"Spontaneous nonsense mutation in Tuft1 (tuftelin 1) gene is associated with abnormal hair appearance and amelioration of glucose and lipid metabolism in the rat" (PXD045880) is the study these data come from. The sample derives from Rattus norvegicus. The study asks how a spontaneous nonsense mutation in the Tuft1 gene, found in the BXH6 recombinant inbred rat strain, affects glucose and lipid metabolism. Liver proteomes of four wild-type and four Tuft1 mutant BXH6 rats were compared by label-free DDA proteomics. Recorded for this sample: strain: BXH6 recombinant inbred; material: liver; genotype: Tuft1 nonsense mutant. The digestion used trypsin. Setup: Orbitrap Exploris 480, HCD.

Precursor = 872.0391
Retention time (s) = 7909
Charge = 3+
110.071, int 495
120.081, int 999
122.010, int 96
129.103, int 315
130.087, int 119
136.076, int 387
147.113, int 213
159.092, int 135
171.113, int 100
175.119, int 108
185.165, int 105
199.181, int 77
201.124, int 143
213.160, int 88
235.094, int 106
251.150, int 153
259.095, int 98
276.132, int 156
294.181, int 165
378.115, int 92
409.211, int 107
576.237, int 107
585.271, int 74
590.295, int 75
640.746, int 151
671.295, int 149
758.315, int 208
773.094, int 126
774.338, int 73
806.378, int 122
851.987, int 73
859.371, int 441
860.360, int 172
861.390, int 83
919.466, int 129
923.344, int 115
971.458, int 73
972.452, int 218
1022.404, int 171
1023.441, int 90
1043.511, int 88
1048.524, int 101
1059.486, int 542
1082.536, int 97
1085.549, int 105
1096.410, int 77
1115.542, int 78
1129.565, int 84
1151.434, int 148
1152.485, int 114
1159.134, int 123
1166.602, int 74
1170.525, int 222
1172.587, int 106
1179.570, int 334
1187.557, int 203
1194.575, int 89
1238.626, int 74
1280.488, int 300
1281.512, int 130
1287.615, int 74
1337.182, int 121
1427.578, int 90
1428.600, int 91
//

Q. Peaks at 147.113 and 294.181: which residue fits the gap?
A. Observed difference: 147.068. Matching residue: phenylalanine (F). Residue mass: 147.068.

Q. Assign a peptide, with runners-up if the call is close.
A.
* SPHPPEEC[Methylthio]VEEFQSLTSC[Methylthio]LDFK (firm)

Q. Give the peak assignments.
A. H immonium = 110.071; F immonium = 120.081; y1-H2O+ = 129.103; y1-NH3+ = 130.087; y1+ = 147.113; int SL = 201.124; int FQ = 276.132; y2+ = 294.181; int EC[Methylthio]V = 378.115; y3+ = 409.211; b10++ = 576.237; y10-H2O++ = 585.271; b11++ = 640.746; y5+ = 671.295; y6+ = 758.315; b7+ = 774.338; y7+ = 859.371; b8+ = 923.344; y8+ = 972.452; b9+ = 1022.404; y9+ = 1059.486; b10+ = 1151.434; y10-NH3+ = 1170.525; y10+ = 1187.557; b11+ = 1280.488; b12+ = 1427.578

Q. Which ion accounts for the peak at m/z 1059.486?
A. The signal at m/z 1059.486 corresponds to y9+, namely the last 9 residues (SLTSCLDFK), charge 1+.

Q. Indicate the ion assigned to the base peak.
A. m/z 120.081, ion F immonium, the immonium ion of phenylalanine.

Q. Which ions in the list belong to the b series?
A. b7, b8, b9, b10, b11 and b12.

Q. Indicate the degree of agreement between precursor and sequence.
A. The calculated m/z is 872.0371, so the error is +2.3 ppm.